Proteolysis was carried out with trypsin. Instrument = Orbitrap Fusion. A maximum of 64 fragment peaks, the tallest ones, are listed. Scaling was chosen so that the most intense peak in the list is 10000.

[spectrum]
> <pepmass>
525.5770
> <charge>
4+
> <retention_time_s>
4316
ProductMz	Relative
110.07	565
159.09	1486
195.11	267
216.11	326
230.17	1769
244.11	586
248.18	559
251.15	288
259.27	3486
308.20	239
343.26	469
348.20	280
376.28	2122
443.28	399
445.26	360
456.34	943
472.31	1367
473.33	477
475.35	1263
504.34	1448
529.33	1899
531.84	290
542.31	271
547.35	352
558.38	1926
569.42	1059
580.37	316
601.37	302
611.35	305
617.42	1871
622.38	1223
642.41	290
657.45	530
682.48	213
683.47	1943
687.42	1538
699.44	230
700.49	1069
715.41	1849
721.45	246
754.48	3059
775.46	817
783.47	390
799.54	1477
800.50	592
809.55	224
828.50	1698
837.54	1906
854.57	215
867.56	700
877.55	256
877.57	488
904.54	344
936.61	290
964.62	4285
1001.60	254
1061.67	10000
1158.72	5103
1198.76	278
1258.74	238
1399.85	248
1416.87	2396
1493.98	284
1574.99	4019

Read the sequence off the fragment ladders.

The neutral mass is 2098.279 Da for the 4+ precursor at m/z 525.5770.

From the C-terminus, the y series, with water plus one proton (19.018) as its origin:
y1 376.28: +357.26 = K(+229.16)
y2 504.34: +128.06 = Q
y3 617.42: +113.08 = L/I
y4 754.48: +137.06 = H
y5 867.56: +113.08 = L/I
y6 964.62: +97.06 = P
y7 1061.67: +97.05 = P
y8 1158.72: +97.05 = P
From the final y ion to the whole peptide (MH+): 940.57 = a gap that this step does not resolve

b ions: N-terminus first, starting mass one proton (1.007):
b2 472.31: +471.30 = maybe K(+229.16) + N; order not shown
b3 529.33: +57.02 = G
b4 715.41: +186.08 = W
b5 828.50: +113.09 = L/I

Between the cleavages of b 828.50 and y 1158.72, by the precursor mass: 113.07 = L/I

What the steps support is <471.30>GWLLPPPLHLQK[TMT6plex]; they leave the rest open. Leu and Ile weigh the same, so both are written L.

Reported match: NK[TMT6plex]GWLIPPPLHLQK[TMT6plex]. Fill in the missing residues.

NK[TMT6plex] accounts for the 471.30 gap (calc. 471.301).
The peptide's calculated mass is 2098.282 Da.

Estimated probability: 99%
Peak labels:
376.28: y1 +K[TMT6plex]
504.34: y2 +Q
617.42: y3 +L
754.48: y4 +H
867.56: y5 +L
964.62: y6 +P
1061.67: y7 +P
1158.72: y8 +P
472.31: b2 +NK[TMT6plex]
529.33: b3 +G
715.41: b4 +W
828.50: b5 +L
687.42: a4
800.50: a5
195.11: internal PP
216.11: internal GW-28
244.11: internal GW
251.15: internal LH
308.20: internal IPP
348.20: internal PLH
445.26: internal PPLH
542.31: internal PPPLH
601.37: internal K[TMT6plex]GW
110.07: immonium H
159.09: immonium W
230.17: whole tag